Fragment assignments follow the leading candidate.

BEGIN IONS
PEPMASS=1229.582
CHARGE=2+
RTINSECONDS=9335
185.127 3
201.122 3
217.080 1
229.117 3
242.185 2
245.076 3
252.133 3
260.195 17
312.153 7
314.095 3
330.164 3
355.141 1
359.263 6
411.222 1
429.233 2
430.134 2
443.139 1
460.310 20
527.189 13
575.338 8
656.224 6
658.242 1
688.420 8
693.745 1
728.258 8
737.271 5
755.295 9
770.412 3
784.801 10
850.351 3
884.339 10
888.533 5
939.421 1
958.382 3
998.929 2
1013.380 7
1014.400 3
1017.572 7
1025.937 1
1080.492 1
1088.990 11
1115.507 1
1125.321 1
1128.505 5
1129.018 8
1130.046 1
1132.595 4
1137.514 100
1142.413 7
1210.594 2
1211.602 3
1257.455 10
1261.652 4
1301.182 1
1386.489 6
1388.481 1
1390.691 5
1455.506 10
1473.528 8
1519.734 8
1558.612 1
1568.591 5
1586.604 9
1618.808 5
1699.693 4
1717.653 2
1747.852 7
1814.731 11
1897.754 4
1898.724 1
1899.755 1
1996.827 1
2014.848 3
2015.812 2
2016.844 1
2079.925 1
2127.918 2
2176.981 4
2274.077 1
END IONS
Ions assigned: 260.195 = y2, 359.263 = y3, 460.310 = y4, 575.338 = y5, 688.420 = y6, 888.533 = y8, 1017.572 = y9, 1132.595 = y10, 1261.652 = y11, 1390.691 = y12, 1519.734 = y13, 1618.808 = y14, 1747.852 = y15, 2079.925 = y19, 2176.981 = y20, 1088.990 = y20(2+), 1137.514 = y21(2+), 185.127 = b2, 939.421 = b10, 242.185 = y2-H2O, 1128.505 = y21-H2O(2+), 201.122 = int(SI), 217.080 = int(ES), 229.117 = int(EV), 245.076 = int(DE), 252.133 = int(PPG), 312.153 = int(ESI-H2O), 330.164 = int(ESI), 355.141 = int(PPGC), 429.233 = int(SILD), 430.134 = int(PGCGD), 527.189 = int(PPGCGD)
Candidate: AIPPGCGDEVEEEDESILDTVIK - very high
Mods: none
Chemical formula: C104H168N24O42S
Calculated mass: 2457.1469 Da
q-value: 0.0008
Observed mass: 2457.149 Da
Order not fixed by the main ion series: A1-I2, G5-D8, S16-I17, I22-K23

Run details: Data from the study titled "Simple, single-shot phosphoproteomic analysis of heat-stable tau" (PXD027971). Organisms in this study: Macaca mulatta and Rattus norvegicus. Experimental condition: material: dorsolateral prefrontal cortex; time: 15.5 years of age; age group: young; extract: heat-stable fraction, total lysate (unenriched). Proteolytic enzyme: trypsin. The measurements were made on Q Exactive.